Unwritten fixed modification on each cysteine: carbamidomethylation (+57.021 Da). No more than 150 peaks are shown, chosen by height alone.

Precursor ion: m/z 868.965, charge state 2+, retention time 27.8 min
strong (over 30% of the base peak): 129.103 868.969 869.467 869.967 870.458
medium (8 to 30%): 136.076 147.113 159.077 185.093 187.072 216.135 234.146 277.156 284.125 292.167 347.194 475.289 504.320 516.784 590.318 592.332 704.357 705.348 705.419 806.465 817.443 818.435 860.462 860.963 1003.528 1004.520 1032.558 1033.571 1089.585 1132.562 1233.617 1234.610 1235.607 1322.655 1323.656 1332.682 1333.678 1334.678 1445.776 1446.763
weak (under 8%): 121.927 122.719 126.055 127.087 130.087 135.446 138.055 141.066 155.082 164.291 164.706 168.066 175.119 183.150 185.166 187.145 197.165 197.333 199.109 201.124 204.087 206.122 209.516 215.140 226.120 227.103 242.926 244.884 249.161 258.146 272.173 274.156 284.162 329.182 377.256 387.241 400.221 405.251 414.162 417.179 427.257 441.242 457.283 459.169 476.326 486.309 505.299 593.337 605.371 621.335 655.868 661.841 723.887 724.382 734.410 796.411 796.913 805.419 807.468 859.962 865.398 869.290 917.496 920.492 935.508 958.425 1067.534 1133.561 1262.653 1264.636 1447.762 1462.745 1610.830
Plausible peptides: {"KYLVTEWLNDKAEK": "99%"}
Modified residues: none; Chemical formula: C80H125N19O24; Calculated mass: 1735.9145 Da; Protein: Histone-lysine N-methyltransferase SETD5 (SETD5, Q9C0A6); Taxon: Homo sapiens; Observed mass: 1735.915 Da
Peaks accounted for:
mz,ion
147.113,y1
347.194,y3
475.289,y4
590.318,y5
704.357,y6
817.443,y7
1003.528,y8
1132.562,y9
1233.617,y10
1332.682,y11
1445.776,y12
292.167,b2
405.251,b3
504.320,b4
605.371,b5
734.410,b6
920.492,b7
1033.571,b8
1262.653,b10
129.103,y1-H2O
130.087,y1-NH3
258.146,y2-H2O
329.182,y3-H2O
457.283,y4-H2O
400.221,y7-H2O²⁺
796.411,y13-NH3²⁺
274.156,b2-H2O
387.241,b3-H2O
486.309,b4-H2O
377.256,a3
476.326,a4
859.962,precursor-H2O²⁺
860.462,precursor-NH3²⁺
868.969,precursor²⁺
417.179,internal TEW
136.076,Imm-Y
796.913,y13-NH3²⁺ isotope
860.963,precursor-NH3²⁺ isotope
1133.561,y9 isotope
1234.610,y10 isotope
1235.607,y10 2nd isotope
1333.678,y11 isotope
1334.678,y11 2nd isotope

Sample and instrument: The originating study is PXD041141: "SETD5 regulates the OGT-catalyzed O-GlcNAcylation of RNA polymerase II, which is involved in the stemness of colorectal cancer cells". The analysed material came from Homo sapiens. The digest was prepared with trypsin. Measured on Orbitrap Fusion Lumos (HCD).